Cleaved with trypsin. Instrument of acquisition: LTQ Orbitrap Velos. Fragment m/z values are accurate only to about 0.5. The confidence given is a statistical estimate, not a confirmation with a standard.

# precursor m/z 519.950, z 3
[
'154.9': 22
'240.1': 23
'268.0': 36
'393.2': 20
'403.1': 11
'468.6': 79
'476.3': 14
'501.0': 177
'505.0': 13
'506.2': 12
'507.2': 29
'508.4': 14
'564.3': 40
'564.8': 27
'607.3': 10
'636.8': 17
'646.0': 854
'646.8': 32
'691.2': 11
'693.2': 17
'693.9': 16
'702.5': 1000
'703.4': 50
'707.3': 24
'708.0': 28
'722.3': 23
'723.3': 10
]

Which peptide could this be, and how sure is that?
GPIYNYKDTIVFK
Confidence: very high

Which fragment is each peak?
154.9 = b2; 240.1 = a3; 268.0 = b3; 393.2 = y3; 468.6 = y11³⁺; 501.0 = y12³⁺; 507.2 = y8²⁺; 564.3 = y9²⁺; 607.3 = y5; 646.0 = y10²⁺; 702.5 = y11²⁺; 722.3 = y6; 723.3 = y6 13C

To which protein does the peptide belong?
C4b-binding protein alpha chain (C4BPA, P04003), residues 254 to 266.

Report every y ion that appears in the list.
y3, y5, y6, y8, y9, y10, y11 and y12.